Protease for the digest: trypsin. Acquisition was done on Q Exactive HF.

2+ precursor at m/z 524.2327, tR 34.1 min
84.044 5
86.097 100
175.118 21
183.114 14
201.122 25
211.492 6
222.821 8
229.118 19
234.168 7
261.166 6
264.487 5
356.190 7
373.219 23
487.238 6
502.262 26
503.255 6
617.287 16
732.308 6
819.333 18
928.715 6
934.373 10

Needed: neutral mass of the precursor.
Applying (m/z − 1.00728) × 2 yields 1046.451 Da.

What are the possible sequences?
{"IDSDDEPTR": "very high, 99%"}

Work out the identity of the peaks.
84.044  immonium E-H2O
86.097  immonium L/I
175.118  y1
201.122  a2
229.118  b2
356.190  y3-NH3
373.219  y3
502.262  y4
617.287  y5
732.308  y6
819.333  y7
934.373  y8

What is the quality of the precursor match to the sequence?
From the calculated m/z, 524.2331, an error of -0.7 ppm follows.